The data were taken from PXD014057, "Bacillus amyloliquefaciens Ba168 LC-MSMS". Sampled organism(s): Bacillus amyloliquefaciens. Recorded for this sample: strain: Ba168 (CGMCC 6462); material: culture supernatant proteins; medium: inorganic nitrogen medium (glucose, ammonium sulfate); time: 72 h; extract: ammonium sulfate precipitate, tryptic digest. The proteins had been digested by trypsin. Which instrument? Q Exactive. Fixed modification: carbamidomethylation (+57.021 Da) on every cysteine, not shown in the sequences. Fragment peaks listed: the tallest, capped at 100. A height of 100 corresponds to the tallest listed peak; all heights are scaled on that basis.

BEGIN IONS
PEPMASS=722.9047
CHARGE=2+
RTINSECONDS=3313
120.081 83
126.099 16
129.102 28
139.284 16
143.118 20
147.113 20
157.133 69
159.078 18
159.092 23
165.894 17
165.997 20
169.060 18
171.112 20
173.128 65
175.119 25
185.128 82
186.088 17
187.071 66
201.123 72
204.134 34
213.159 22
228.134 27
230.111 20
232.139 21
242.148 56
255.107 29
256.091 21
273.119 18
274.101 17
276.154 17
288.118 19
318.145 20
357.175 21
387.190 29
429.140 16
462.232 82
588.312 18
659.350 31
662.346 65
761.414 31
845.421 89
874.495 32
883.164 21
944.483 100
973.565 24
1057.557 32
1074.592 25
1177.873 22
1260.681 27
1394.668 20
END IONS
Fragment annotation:
y1-H2O	129.102
y1	147.113
a2	157.133
W immonium	159.092
b2	185.128
b3	242.148
y2	276.154
GET internal	288.118
y3	462.232
y5	662.346
y6	761.414
y7	874.495
y8	973.565
y11	1260.681
Proposed peptide: IAGETVIVSIWEK 0.99
Error: -1.7 ppm
Observed mass: 1443.795 Da
Specificity: one end was not made by the enzyme
Residues whose order the peaks leave open: I1-A2, E4-T5, S9-I10